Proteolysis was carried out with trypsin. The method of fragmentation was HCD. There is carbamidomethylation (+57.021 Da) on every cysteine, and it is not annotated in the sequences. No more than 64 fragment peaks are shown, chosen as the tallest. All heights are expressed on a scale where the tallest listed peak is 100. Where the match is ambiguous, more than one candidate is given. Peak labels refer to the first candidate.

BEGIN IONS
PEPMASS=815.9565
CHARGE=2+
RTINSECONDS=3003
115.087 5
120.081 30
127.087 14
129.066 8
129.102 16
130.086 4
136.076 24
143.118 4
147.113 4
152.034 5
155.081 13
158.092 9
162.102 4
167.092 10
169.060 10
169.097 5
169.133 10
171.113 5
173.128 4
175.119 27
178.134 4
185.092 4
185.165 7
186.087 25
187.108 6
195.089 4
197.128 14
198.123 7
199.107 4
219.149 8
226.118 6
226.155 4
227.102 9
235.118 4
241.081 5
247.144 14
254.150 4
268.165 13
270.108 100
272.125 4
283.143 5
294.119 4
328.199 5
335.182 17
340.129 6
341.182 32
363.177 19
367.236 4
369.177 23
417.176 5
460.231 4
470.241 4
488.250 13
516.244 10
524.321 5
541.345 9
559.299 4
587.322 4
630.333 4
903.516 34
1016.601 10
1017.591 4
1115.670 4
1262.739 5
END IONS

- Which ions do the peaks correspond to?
  y1 at 175.119 | y5 at 541.345 | y9 at 903.516 | y10 at 1016.601 | y11 at 1115.670 | y12 at 1262.739 | b2 at 155.081 | b3 at 270.108 | b4 at 369.177 | b5 at 516.244 | y1-17 at 158.092 | y3-17 at 328.199 | y5-17 at 524.321 | a2 at 127.087 | a4 at 341.182 | a5 at 488.250 | int(AG) at 129.066 | int(VA-28) at 143.118 | int(GH-28) at 167.092 | int(PA) at 169.097 | int(PV-28) at 169.133 | int(VA) at 171.113 | int(GH) at 195.089 | int(PV) at 197.128 | int(VF-28) at 219.149 | int(PAG) at 226.118 | int(HP) at 235.118 | int(VF) at 247.144 | int(PVA) at 268.165 | int(GDV) at 272.125 | int(PAGH) at 363.177 | int(PVAV) at 367.236 | int(PAGHP) at 460.231 | int(PAGHPV) at 559.299 | immonium F at 120.081

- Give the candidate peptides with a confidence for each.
  PGDVFVIPAGHPVAVR [firm]